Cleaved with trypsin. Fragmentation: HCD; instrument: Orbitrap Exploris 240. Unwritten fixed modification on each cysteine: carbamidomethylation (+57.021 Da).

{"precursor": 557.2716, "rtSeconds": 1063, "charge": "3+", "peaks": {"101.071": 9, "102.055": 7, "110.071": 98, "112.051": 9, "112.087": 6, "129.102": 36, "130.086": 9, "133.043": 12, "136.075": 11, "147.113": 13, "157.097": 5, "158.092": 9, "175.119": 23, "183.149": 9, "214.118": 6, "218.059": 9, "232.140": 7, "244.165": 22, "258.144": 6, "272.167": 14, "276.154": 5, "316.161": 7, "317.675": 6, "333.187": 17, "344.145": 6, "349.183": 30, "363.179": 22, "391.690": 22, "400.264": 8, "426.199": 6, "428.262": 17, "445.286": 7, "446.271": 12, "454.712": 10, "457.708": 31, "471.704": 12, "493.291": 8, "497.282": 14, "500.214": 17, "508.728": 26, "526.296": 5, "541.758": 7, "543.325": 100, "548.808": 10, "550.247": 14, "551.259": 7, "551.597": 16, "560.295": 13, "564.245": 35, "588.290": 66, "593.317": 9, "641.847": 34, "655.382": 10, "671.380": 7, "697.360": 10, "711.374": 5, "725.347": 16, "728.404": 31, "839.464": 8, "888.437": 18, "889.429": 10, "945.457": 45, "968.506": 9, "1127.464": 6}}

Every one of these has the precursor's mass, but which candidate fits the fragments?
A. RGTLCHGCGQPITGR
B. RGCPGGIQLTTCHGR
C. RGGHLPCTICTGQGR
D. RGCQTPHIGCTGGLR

A: RGTLCHGCGQPITGR.

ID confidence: 0.99
Labelled peaks:
- 175.119: y1
- 232.140: y2
- 333.187: y3
- 446.271: y4
- 543.325: y5
- 272.167: y5²⁺
- 671.380: y6
- 728.404: y7
- 888.437: y8
- 945.457: y9
- 541.758: y10²⁺
- 158.092: b3²⁺
- 428.262: b4
- 588.290: b5
- 725.347: b6
- 363.179: b6²⁺
- 391.690: b7²⁺
- 471.704: b8²⁺
- 500.214: b9²⁺
- 564.245: b10²⁺
- 316.161: y3-NH3
- 526.296: y5-NH3
- 711.374: y7-NH3
- 400.264: a4
- 560.295: a5
- 551.597: precursor-NH3³⁺
- 218.059: GC internal
- 101.071: imm. Q
- 110.071: imm. H
- 112.087: imm. R-NH3
- 133.043: imm. C(cam)